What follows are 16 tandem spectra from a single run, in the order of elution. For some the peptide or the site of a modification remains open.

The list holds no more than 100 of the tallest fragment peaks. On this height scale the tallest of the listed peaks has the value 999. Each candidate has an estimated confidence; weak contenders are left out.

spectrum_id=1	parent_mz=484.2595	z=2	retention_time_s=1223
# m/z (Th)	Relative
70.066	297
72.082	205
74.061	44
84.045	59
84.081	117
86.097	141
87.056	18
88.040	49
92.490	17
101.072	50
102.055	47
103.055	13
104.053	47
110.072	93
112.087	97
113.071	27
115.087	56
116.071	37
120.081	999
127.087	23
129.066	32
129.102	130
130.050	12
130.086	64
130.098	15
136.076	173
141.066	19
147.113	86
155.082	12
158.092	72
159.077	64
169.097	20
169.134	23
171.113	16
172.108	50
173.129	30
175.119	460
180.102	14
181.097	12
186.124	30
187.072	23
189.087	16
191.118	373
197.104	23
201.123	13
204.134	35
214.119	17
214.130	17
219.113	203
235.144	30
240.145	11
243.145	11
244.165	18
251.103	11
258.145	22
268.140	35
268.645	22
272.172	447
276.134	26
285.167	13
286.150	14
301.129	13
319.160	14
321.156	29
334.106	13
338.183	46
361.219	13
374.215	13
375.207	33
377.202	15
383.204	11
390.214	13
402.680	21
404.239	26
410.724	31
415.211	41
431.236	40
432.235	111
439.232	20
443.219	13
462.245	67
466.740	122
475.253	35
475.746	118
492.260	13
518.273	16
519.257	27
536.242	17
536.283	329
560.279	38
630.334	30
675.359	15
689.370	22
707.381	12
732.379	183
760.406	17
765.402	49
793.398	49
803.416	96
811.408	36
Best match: FAGRPTYR
Confidence: firm
Modified residues: none | Elemental formula: C44H66N14O11 | Theoretical neutral mass: 966.5035 Da | Mass error: +0.9 ppm | Share of listed intensity explained: 60% | Bonds covered: 7 of 7
Peaks accounted for: {"y1 +R": 175.119, "y2 +Y": 338.183, "y3 +T": 439.232, "y4 +P": 536.283, "y4++": 268.645, "y6++ +GR": 375.207, "y7++ +A": 410.724, "b2 +FA": 219.113, "b3 +G": 276.134, "b4 +R": 432.235, "b6 +PT": 630.334, "b7 +Y": 793.398, "y1-NH3": 158.092, "y2-NH3": 321.156, "y4-H2O": 518.273, "y4-NH3": 519.257, "y5-NH3": 675.359, "y6-NH3": 732.379, "y7-NH3": 803.416, "b4-NH3": 415.211, "a2": 191.118, "a4": 404.239, "a7": 765.402, "parent-H2O++": 475.253, "parent-NH3++": 475.746, "int. AG-CO": 101.072, "int. AG": 129.066, "int. GR": 214.130, "int. AGR": 285.167, "P immonium": 70.066, "T immonium": 74.061, "R-NH3 immonium": 112.087, "F immonium": 120.081, "Y immonium": 136.076}

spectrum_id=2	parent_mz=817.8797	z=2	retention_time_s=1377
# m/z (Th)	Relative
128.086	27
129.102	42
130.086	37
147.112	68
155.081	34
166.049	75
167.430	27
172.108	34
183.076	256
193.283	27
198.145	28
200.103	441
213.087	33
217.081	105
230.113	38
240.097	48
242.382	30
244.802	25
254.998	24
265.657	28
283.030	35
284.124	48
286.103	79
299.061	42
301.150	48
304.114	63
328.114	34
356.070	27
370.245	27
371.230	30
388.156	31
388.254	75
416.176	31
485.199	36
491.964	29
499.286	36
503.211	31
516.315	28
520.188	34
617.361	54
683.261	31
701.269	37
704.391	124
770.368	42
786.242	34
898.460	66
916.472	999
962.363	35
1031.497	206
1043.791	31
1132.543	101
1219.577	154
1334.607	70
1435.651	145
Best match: no confident match

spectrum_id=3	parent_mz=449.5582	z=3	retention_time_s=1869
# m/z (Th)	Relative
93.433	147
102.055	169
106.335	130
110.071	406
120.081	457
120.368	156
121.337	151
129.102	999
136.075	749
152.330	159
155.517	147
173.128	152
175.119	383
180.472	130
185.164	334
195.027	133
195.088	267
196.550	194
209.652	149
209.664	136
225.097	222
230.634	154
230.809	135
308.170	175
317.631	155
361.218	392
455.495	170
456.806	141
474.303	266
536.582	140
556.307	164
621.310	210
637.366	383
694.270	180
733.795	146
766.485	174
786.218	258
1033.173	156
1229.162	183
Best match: not identified

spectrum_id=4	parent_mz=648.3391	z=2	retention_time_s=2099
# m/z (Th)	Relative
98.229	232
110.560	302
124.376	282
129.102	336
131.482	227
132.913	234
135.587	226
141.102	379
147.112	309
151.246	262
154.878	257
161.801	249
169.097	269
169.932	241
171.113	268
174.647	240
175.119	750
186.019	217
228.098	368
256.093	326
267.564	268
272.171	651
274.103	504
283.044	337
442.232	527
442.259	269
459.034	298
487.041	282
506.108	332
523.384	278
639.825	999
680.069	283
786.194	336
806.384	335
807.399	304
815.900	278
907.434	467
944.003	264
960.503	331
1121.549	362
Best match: none found

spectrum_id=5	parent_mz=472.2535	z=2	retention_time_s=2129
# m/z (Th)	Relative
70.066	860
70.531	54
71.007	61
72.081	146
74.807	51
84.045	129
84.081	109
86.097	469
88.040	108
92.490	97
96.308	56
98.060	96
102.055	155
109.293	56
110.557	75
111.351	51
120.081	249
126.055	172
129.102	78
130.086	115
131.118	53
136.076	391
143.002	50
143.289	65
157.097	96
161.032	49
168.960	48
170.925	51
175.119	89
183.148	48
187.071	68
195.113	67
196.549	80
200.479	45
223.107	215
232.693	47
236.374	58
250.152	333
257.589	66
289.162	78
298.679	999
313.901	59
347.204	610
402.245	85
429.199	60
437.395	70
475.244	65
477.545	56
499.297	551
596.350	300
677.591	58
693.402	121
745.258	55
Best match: YSPPPIGGR
Confidence: good
Modified residues: none | Elemental formula: C43H66N12O12 | Theoretical neutral mass: 942.4923 Da | Mass error: +0.1 ppm | Share of listed intensity explained: 62% | Bonds covered: 6 of 8
Peaks accounted for: {"y1 +R": 175.119, "y3 +GG": 289.162, "y4 +I": 402.245, "y5 +P": 499.297, "y5++": 250.152, "y6 +P": 596.350, "y6++": 298.679, "y7 +P": 693.402, "y7++": 347.204, "a2": 223.107, "int. PP": 195.113, "P immonium": 70.066, "L/I immonium": 86.097, "Y immonium": 136.076}

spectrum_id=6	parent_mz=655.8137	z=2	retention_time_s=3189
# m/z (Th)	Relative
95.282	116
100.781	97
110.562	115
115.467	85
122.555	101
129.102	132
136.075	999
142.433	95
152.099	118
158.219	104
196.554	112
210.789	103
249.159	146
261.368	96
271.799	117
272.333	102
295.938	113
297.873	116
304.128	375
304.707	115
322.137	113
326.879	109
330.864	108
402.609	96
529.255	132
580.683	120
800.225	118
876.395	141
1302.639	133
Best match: GTYLAFEHMNK
Confidence: good
Modified residues: none | Elemental formula: C59H87N15O17S | Theoretical neutral mass: 1309.6125 Da | Mass error: +0.3 ppm | Share of listed intensity explained: 43% | Bonds covered: 3 of 10
Peaks accounted for: {"y4": 529.255, "y7 +AFE": 876.395, "b3 +GTY": 322.137, "y1-H2O": 129.102, "b3-H2O": 304.128, "Y immonium": 136.075}

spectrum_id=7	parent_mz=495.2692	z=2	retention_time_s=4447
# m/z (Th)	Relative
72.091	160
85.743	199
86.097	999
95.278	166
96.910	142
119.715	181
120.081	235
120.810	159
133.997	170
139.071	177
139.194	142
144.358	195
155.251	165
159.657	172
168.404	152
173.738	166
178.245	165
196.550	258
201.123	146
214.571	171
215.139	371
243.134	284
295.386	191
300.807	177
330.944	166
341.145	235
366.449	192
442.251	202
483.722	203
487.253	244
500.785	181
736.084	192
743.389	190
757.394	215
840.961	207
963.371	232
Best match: LELFPDQK
Confidence: good
Modified residues: none | Elemental formula: C46H72N10O14 | Theoretical neutral mass: 988.5229 Da | Mass error: +0.9 ppm | Share of listed intensity explained: 30% | Bonds covered: 2 of 7
Peaks accounted for: {"y4": 487.253, "b2 +LE": 243.134, "a2": 215.139, "int. PDQ": 341.145, "L/I immonium": 86.097, "F immonium": 120.081}

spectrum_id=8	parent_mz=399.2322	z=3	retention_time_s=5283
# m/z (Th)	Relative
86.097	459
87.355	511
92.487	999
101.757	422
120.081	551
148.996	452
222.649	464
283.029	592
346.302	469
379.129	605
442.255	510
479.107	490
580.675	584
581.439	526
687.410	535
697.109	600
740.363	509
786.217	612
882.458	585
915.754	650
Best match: none found

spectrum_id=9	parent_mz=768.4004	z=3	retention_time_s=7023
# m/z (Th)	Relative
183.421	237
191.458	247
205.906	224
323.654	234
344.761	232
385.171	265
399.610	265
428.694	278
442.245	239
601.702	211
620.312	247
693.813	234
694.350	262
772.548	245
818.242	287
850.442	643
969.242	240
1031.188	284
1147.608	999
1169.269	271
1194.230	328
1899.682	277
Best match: QSDVVVAEVTQPSLGVGYELGR
Confidence: tentative
Peaks accounted for: {"y6": 694.350, "y8 +GV": 850.442, "y11 +PSL": 1147.608, "y5-NH3": 620.312}

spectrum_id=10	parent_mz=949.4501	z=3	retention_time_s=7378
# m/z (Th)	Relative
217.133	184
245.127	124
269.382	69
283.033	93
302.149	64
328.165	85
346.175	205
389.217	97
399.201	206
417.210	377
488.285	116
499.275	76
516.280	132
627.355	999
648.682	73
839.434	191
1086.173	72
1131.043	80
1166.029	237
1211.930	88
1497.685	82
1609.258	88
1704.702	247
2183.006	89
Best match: no reliable match

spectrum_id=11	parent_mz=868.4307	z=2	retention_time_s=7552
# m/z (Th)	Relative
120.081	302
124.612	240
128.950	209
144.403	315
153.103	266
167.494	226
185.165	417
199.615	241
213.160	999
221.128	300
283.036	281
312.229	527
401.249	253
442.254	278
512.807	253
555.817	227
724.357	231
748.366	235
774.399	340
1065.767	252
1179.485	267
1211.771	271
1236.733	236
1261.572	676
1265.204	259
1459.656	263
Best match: VLVYPMDGSPWVNMK
Confidence: good
Modified residues: none | Elemental formula: C80H122N18O21S2 | Theoretical neutral mass: 1734.8473 Da | Mass error: -0.3 ppm | Share of listed intensity explained: 35% | Bonds covered: 4 of 14
Peaks accounted for: {"y6": 774.399, "y11": 1261.572, "b2 +VL": 213.160, "b3 +V": 312.229, "a2": 185.165}

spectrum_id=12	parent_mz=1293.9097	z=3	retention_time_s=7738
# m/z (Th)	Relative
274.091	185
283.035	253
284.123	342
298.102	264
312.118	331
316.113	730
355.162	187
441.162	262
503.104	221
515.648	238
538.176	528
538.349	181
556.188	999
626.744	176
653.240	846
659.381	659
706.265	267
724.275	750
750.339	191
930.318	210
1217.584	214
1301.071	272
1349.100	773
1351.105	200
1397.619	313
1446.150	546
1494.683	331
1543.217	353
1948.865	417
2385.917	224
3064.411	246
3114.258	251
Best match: unknown

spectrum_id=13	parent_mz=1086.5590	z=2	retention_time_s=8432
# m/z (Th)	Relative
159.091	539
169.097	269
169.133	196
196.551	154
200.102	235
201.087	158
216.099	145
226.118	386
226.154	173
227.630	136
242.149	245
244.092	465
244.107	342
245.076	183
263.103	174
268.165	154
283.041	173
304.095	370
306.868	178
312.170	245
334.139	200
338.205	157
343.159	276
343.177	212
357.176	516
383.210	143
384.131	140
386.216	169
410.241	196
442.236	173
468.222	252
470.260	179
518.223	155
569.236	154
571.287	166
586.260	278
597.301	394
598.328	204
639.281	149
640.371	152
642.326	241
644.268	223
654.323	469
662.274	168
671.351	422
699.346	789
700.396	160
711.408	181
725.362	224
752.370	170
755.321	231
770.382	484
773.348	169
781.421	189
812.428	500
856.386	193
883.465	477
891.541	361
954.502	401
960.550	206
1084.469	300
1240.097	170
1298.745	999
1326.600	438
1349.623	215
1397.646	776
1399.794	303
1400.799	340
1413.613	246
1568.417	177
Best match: no confident match

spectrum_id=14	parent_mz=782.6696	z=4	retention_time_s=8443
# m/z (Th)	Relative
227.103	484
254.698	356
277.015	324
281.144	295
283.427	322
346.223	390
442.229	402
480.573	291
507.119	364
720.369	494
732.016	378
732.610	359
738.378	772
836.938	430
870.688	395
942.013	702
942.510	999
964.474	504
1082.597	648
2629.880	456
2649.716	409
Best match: HILSDATPEPALPLGVLTSENRDVWAGLR
Confidence: tentative
Peaks accounted for: {"y15++": 836.938, "y17++ +PL": 942.013, "y20++ +PAL": 1082.597, "b7": 738.378, "b9 +PE": 964.474, "b3-H2O": 346.223, "b7-H2O": 720.369, "int. PE": 227.103, "y17++ M+1": 942.510}

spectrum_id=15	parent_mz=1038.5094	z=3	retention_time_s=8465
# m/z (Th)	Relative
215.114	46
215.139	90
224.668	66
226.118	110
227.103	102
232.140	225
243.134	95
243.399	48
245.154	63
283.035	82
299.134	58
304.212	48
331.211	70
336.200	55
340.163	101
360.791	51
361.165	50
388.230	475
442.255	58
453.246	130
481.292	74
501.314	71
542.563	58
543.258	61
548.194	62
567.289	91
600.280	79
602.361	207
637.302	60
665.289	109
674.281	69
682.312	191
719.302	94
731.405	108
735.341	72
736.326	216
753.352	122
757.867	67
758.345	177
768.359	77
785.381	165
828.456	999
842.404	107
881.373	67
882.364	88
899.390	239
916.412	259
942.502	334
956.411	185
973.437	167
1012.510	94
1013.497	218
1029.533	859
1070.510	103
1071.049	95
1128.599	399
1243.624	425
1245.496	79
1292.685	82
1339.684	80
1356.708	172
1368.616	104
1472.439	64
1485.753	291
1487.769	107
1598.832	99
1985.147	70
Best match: unidentified

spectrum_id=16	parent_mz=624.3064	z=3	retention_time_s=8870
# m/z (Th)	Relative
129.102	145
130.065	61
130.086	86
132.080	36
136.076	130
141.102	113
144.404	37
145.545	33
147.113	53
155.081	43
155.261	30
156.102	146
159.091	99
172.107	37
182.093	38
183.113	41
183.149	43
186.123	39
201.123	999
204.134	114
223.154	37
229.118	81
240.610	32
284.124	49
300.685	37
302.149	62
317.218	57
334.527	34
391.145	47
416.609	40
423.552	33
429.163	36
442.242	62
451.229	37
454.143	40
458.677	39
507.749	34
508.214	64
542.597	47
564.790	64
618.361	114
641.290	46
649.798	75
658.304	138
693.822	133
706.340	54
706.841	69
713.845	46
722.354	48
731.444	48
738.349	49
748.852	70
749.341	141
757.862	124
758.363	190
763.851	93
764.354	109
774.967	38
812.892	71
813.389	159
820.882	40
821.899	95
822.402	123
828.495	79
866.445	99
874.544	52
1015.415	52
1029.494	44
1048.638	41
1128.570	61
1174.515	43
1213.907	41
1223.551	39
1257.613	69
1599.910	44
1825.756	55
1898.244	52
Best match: unidentified

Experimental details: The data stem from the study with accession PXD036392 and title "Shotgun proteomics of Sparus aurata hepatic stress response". The origin of the sample is Sparus aurata. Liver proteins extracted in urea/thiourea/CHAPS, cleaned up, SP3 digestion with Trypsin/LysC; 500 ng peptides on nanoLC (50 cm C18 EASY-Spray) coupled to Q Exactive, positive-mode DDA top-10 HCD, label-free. Sample details: material: liver; trial: hypoxia; time: 48 h. Protein digestion was performed with trypsin. These spectra were measured on Q Exactive.